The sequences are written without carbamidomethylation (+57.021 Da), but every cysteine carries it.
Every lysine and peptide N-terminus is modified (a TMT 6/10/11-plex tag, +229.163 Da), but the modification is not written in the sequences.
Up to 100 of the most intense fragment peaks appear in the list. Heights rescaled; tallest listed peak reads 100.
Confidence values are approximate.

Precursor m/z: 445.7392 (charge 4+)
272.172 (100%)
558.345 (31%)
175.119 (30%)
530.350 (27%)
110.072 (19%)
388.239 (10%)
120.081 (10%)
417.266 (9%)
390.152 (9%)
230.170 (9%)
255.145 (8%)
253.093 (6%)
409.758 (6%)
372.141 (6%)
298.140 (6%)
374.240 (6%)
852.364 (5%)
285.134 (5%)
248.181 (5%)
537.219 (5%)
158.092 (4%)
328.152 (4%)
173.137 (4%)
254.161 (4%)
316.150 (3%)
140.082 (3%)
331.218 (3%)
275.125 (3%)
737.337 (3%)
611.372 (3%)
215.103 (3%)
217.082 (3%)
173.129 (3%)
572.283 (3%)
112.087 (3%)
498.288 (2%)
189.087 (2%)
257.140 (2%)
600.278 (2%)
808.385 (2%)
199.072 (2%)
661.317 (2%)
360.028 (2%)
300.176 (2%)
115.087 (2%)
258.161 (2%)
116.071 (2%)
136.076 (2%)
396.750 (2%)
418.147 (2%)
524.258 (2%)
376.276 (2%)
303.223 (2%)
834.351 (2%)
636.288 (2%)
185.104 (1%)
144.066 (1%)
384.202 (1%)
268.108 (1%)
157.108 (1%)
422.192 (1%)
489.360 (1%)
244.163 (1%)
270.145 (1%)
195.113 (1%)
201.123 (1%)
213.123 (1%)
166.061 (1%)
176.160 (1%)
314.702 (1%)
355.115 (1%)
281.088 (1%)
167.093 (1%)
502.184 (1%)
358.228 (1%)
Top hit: TGGLVDTVFHHDPR
Certainty: very strong
PTMs: only the fixed ones | Error: +0.6 ppm | Backbone bonds with an ion: 8 of 13 | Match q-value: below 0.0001 | Observed mass: 1778.928 Da | Order not shown by the fragments: G3-L4, V5-V8, H11-D12
Fragment assignments: 175.119 -> y1 +R, 272.172 -> y2 +P, 524.258 -> y4 +HD, 661.317 -> y5 +H, 808.385 -> y6 +F, 331.218 -> b1 +T, 388.239 -> b2 +G, 558.345 -> b4 +GL, 157.108 -> y1-H2O, 158.092 -> y1-NH3, 254.161 -> y2-H2O, 255.145 -> y2-NH3, 303.223 -> a1, 417.266 -> a3, 530.350 -> a4, 173.129 -> int. TV-CO, 189.087 -> int. DT-CO, 199.072 -> int. DT-H2O, 201.123 -> int. TV, 215.103 -> int. VD, 217.082 -> int. DT, 253.093 -> int. HD, 257.140 -> int. FH-CO, 275.125 -> int. HH, 285.134 -> int. FH, 298.140 -> int. VDT-H2O, 316.150 -> int. VDT, 384.202 -> int. VFH, 390.152 -> int. HHD, 422.192 -> int. FHH, 537.219 -> int. FHHD, 110.072 -> imm(H), 112.087 -> imm(R-NH3), 120.081 -> imm(F), 230.170 -> whole tag

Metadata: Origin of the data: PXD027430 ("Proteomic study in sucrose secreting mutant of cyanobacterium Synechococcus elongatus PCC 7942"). Material from Synechococcus elongatus PCC 7942 = FACHB-805 was analysed. Conditions of this sample: strain: PCC 7942. For digestion, trypsin was used. Instrument | Q Exactive HF.